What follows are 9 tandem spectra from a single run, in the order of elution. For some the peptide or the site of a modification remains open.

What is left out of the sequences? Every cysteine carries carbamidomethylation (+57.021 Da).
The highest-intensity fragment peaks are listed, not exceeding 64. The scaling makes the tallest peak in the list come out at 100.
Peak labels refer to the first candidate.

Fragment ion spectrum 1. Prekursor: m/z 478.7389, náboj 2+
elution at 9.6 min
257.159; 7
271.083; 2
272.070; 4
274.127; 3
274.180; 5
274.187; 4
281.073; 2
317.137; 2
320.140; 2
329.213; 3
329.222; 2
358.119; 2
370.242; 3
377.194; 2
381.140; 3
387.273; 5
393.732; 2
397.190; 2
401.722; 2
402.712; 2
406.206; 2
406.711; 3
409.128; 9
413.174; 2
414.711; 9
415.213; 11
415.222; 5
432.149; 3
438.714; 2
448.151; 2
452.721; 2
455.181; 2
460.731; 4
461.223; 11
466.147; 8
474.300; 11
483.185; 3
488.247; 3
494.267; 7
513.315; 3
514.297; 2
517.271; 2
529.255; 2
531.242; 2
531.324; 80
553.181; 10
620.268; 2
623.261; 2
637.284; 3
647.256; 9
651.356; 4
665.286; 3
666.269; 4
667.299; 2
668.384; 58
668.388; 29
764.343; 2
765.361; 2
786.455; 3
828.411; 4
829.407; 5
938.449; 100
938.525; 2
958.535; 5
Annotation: 257.159 [y2-NH3], 271.083 [b2-H2O], 272.070 [b2-NH3], 274.187 [y2], 370.242 [y3-NH3], 387.273 [y3], 409.128 [b3-NH3], 414.711 [y7++], 455.181 [a4], 466.147 [b4-NH3], 474.300 [y4], 483.185 [b4], 513.315 [y5-H2O], 514.297 [y5-NH3], 531.324 [y5], 553.181 [b5-NH3], 651.356 [y6-NH3], 665.286 [b6-H2O], 666.269 [b6-NH3], 668.384 [y6], 764.343 [b7-H2O], 828.411 [y7]
Top hit: QCHGSLVR
Est. probability: 99%
Other contenders: none close

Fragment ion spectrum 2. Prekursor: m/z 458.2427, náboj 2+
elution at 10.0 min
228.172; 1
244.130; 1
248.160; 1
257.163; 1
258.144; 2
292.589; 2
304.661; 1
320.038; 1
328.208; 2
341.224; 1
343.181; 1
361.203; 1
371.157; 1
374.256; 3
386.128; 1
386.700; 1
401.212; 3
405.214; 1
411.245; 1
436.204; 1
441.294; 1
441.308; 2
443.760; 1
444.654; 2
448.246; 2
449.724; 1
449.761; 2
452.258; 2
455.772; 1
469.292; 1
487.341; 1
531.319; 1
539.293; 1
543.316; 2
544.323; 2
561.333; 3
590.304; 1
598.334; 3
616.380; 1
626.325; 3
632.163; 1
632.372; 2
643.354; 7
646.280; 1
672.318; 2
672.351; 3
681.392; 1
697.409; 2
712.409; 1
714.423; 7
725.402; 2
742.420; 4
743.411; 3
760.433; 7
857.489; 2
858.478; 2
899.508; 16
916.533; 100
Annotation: 244.130 [b2], 449.724 [parent-NH3++], 539.293 [b5-H2O], 543.316 [y5], 672.318 [b6], 672.351 [y6]
Top hit: DKELADPK
Est. probability: 90%
Other contenders: none close
Probably mixed in: RQAISSVR (2+, m/z 458.77): 469.292 [b4], 561.333 [y5], 632.372 [y6], 643.354 [b6], 742.420 [b7], 760.433 [y7]

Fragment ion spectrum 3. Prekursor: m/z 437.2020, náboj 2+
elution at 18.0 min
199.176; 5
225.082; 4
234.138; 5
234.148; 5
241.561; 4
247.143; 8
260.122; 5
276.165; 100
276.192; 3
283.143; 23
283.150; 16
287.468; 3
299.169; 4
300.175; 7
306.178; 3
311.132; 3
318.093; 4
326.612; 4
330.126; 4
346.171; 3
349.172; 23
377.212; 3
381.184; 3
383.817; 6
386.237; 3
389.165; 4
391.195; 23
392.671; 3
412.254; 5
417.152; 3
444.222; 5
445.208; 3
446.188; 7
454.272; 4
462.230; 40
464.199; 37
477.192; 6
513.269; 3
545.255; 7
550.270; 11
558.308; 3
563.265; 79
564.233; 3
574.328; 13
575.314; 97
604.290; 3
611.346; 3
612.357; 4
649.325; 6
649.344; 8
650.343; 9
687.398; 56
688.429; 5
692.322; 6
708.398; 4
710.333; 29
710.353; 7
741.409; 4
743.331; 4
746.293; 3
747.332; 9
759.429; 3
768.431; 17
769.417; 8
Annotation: 234.148 [y2], 283.143 [a2], 318.093 [int DDS], 349.172 [y3], 446.188 [y4-H2O], 464.199 [y4], 545.255 [y5-H2O], 563.265 [y5], 692.322 [y6-H2O], 710.333 [y6]
Top hit: YFVDDSK
Est. probability: 99%
Other contenders: none close

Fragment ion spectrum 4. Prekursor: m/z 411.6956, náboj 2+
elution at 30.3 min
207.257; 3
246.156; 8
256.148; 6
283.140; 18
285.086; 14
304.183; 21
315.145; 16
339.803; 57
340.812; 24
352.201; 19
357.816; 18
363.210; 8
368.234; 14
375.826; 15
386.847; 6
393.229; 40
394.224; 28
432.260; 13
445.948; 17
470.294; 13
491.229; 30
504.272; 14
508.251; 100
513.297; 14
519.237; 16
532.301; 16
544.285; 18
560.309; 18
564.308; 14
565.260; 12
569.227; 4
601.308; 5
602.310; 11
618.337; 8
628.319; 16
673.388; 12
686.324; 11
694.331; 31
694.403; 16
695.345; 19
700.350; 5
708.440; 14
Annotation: 246.156 [y2], 315.145 [b3], 393.229 [y3], 491.229 [y4-NH3], 508.251 [y4], 694.331 [y5]
Top hit: GAWDFAR
Est. probability: 90%
Other contenders: none close

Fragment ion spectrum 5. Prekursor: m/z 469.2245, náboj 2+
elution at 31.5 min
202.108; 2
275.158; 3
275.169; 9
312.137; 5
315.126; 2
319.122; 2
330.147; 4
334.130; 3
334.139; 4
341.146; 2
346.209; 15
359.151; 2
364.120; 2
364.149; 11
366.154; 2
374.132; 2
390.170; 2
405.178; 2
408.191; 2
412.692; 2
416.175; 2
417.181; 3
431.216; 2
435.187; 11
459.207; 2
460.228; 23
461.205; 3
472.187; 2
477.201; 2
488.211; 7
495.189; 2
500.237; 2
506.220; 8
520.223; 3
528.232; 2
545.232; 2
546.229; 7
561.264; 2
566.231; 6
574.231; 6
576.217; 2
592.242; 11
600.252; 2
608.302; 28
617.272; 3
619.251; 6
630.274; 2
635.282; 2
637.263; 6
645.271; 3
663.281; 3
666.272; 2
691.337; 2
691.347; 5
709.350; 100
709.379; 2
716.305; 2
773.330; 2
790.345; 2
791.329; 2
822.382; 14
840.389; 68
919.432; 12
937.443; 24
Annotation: 346.209 [y3], 460.228 [parent-H2O++], 574.231 [b5-H2O], 592.242 [b5], 773.330 [b7-H2O], 791.329 [b7], 937.443 [parent]
Top hit: M[+15.9949]LM[+15.9949]PSQAK
Est. probability: 30%
Other contenders: PMSTATMAK [10%]; another sequence or form [60%]

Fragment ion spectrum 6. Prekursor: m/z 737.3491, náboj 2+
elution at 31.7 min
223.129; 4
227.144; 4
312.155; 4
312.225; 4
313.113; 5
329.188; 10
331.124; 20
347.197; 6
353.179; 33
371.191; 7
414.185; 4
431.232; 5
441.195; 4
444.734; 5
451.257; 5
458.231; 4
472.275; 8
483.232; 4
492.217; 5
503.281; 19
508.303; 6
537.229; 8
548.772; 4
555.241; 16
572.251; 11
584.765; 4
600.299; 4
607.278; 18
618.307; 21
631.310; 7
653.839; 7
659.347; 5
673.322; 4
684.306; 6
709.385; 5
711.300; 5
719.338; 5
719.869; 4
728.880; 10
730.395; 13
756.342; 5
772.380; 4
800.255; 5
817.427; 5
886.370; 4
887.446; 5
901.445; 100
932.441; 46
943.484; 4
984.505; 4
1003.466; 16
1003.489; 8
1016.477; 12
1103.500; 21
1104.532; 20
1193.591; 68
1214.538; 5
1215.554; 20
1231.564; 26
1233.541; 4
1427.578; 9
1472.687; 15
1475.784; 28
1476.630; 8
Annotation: 313.113 [int QSD-H2O], 329.188 [y3-H2O], 331.124 [int QSD], 347.197 [y3], 353.179 [b3-NH3], 503.281 [y5], 555.241 [b5-NH3], 600.299 [y6-H2O], 607.278 [y11-H2O++], 618.307 [y6], 684.306 [int PWDGVE], 901.445 [y8], 1016.477 [y9], 1103.500 [y10], 1214.538 [y11-NH3], 1231.564 [y11]
Top hit: QLQSDPWDGVEAK isolated at M+1
Est. probability: 90%
Other contenders: none close

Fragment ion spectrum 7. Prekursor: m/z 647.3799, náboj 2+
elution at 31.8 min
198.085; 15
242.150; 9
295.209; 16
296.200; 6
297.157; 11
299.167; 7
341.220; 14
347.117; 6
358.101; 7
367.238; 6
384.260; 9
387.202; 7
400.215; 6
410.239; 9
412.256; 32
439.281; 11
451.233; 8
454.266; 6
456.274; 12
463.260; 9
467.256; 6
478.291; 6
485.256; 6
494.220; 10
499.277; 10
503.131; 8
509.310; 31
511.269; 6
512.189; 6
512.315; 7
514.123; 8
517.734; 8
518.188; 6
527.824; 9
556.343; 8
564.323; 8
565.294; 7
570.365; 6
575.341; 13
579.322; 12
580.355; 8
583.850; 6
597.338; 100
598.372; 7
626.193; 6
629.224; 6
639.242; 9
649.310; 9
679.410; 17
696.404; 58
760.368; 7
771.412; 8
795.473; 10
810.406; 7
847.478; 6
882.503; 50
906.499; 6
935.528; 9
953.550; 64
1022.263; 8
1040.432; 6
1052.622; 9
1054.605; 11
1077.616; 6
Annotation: 242.150 [b3], 296.200 [int VVP], 297.157 [int GPAA], 299.167 [y7++], 341.220 [b4], 384.260 [a5], 412.256 [b5], 451.233 [int PGGPAA], 580.355 [b7-H2O], 597.338 [y7], 679.410 [b8-H2O], 696.404 [y8], 795.473 [y9], 882.503 [y10], 935.528 [y11-H2O], 953.550 [y11], 1052.622 [y12]
Top hit: GAIVASVVPGGPAAK
Est. probability: 90%
Other contenders: none close

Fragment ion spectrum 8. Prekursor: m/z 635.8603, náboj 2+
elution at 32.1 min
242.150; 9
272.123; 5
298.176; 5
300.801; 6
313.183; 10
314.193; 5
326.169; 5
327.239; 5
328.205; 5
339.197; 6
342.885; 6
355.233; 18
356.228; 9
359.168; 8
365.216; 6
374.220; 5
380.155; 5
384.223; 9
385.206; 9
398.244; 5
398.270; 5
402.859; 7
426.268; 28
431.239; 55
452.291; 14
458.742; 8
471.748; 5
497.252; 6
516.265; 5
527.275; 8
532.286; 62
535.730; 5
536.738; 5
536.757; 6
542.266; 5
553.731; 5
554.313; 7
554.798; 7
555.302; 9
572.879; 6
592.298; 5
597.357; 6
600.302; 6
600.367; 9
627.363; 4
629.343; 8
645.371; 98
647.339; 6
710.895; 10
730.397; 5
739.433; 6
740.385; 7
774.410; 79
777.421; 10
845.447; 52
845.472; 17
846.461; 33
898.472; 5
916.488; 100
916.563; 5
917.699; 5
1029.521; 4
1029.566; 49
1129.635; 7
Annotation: 242.150 [b3], 272.123 [int AAE], 327.239 [a4], 355.233 [b4], 374.220 [y3], 385.206 [int LAAE], 426.268 [b5], 431.239 [y4], 458.742 [y9++], 532.286 [y5], 627.363 [y6-H2O], 645.371 [y6], 739.433 [b8], 774.410 [y7], 845.447 [y8], 898.472 [y9-H2O], 916.488 [y9], 1029.566 [y10]
Top hit: AAVLAAEITGQAR
Est. probability: 99%
Other contenders: none close

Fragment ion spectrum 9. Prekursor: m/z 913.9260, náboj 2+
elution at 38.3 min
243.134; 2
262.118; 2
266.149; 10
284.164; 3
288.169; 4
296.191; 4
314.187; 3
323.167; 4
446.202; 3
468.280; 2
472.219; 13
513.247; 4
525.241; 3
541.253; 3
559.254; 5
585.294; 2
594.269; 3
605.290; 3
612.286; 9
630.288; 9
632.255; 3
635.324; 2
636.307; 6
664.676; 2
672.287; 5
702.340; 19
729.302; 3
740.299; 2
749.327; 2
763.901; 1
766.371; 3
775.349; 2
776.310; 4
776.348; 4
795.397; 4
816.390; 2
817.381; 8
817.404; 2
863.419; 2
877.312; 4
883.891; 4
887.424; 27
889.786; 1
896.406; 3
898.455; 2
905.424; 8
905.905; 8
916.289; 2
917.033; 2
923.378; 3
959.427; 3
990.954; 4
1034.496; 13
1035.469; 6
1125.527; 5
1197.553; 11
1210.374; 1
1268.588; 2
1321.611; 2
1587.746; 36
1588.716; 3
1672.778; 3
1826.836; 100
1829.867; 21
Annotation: 323.167 [b4-H2O], 472.219 [b5], 541.253 [b6-H2O], 559.254 [b6], 605.290 [y5], 612.286 [b7-H2O], 630.288 [b7], 702.340 [y6], 775.349 [b8-H2O], 816.390 [y7], 887.424 [y8], 905.424 [parent-NH3++], 1034.496 [y9], 1197.553 [y10], 1268.588 [y11], 1672.778 [y15], 1826.836 [parent]
Top hit: GPSVMSAYFANPEETAR
Est. probability: 99%
Other contenders: none close

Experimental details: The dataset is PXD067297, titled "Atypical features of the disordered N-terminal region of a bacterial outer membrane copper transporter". The biological material was derived from Caulobacter vibrioides NA1000. Recorded for this sample: strain: NA1000; medium: PYE. The digesting enzyme was trypsin. What were the spectra measured on? timsTOF Pro.